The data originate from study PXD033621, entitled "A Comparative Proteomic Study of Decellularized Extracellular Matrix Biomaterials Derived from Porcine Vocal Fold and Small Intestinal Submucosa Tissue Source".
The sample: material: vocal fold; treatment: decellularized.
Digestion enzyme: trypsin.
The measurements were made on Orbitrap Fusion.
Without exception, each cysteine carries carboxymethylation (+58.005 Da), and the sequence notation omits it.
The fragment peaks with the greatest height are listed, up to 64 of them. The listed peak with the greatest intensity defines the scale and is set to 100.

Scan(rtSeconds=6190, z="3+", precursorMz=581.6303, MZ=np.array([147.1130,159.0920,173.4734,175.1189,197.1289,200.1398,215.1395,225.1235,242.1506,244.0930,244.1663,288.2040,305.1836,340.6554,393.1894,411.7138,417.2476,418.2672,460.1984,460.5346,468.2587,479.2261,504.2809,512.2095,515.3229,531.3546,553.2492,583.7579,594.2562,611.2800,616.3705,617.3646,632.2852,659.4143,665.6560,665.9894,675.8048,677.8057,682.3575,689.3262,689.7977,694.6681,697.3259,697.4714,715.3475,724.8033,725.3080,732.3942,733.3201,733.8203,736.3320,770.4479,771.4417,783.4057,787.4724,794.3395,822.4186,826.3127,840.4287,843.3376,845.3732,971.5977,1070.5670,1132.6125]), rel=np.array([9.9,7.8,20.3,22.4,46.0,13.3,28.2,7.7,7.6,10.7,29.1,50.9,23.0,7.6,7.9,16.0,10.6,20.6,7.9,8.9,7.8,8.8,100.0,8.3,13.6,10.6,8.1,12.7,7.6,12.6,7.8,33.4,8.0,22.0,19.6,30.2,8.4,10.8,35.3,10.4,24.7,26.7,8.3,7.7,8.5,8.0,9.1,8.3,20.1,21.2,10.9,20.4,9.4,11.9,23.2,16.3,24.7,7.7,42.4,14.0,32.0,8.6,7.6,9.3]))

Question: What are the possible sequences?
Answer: DQGPNVCALQQILGTK
How sure: near certain, 99%

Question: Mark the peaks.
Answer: y7+ 787.4724 | y3+ 305.1836 | y6+ 659.4143 | y4+ 418.2672 | y7-NH3+ 770.4479 | b8+ 843.3376 | b6+ 611.2800 | b2+ 244.0930 | y5+ 531.3546 | y1+ 147.1130 | y10+ 1132.6125 | y9+ 971.5977 | b5+ 512.2095 | b8-NH3+ 826.3127 | b6-NH3+ 594.2562

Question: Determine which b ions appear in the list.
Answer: b2, b5, b6 and b8.

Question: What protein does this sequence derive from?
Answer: Periostin (POSTN, A0A8D1DPX1), residues 38 to 53 (not unique: other genes encoding it, 1).